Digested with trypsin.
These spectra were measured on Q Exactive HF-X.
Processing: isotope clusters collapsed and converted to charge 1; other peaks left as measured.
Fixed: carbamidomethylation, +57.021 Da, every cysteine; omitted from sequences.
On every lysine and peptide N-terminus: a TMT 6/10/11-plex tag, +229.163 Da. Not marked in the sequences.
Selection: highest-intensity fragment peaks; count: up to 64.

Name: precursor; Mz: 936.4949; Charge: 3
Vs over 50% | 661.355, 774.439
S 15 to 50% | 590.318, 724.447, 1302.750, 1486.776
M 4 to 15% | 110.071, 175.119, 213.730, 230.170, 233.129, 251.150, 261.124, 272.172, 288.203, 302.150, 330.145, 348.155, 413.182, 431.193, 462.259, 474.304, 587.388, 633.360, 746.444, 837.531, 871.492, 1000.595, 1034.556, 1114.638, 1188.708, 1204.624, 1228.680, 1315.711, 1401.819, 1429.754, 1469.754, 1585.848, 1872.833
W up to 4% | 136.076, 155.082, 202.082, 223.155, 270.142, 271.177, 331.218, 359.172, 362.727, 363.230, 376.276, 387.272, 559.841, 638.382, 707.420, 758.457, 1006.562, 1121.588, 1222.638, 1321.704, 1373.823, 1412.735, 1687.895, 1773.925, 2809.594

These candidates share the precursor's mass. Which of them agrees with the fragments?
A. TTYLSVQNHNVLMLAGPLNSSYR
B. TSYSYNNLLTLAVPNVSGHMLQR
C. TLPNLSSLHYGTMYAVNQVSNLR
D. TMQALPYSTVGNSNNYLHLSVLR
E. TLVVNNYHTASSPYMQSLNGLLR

It's D: TMQALPYSTVGNSNNYLHLSVLR. For the b and y ions, the match counts are 5 for A, 2 for B, 3 for C, 26 for D and 4 for E.

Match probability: 99%
Ion assignments:
imm(H): 110.071
imm(Y): 136.076
y1: 175.119
internal NS: 202.082
internal LH-28: 223.155
whole tag: 230.170
internal PY-28: 233.129
internal LH: 251.150
internal PY: 261.124
y2-17: 271.177
y2: 288.203
internal PYS-18: 330.145
b1: 331.218
internal PYS: 348.155
y6^2: 362.727
y3: 387.272
b2: 462.259
y4: 474.304
y5: 587.388
b3: 590.318
a4: 633.360
b4: 661.355
y6-17: 707.420
y6: 724.447
a5: 746.444
b5: 774.439
y7: 837.531
b6: 871.492
y8: 1000.595
a7: 1006.562
b7: 1034.556
y9: 1114.638
b8: 1121.588
b9-18: 1204.624
b9: 1222.638
y10: 1228.680
y11: 1315.711
b10: 1321.704
y12-17: 1412.735
y12: 1429.754
y13-17: 1469.754
y13: 1486.776
y14: 1585.848
y16: 1773.925